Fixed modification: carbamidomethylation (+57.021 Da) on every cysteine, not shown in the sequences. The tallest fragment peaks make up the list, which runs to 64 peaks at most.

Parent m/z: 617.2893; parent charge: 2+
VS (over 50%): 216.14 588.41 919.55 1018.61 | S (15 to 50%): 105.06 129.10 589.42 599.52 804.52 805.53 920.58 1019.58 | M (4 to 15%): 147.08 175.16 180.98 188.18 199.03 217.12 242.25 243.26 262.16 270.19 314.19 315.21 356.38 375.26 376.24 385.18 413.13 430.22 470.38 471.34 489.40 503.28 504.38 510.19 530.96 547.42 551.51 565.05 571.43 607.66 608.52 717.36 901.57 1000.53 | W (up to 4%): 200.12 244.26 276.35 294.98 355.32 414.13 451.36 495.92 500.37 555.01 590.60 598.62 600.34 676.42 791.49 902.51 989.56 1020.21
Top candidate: SQVDSEPGSATR (prob. 99%)
PTMs: none | Molecular formula: C48H80N16O22 | Precursor mass error: +0.6 ppm | Explained intensity: 69% | Bond coverage: 7 of 11 | From protein: Carrier superfamily protein (TGME49_208560, S8FC35) | Observed mass: 1232.564 Da | Order taken from the database: S1-Q2, P7-A10
Fragment annotation:
mz,ion
175.16,y1
188.18,a2
199.03,b2-NH3
216.14,b2
276.35,y2
315.21,b3
413.13,b4-NH3
430.22,b4
489.40,a5
500.37,b5-NH3
565.05,y11-H2O²⁺
571.43,y6-NH3
588.41,y6
589.42,y6 13C
608.52,p-H2O²⁺
717.36,y7
804.52,y8
805.53,y8 13C
901.57,y9-H2O
919.55,y9
920.58,y9 13C
1000.53,y10-H2O
1018.61,y10
1019.58,y10 13C

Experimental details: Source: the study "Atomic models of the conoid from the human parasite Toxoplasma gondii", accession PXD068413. Origin (species): Toxoplasma gondii. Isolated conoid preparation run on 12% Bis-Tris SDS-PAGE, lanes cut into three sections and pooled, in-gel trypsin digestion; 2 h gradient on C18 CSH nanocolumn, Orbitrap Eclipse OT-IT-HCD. Peptides were generated by digestion with trypsin. What were the spectra measured on? Orbitrap Eclipse. Fragment tolerance: 0.5 m/z.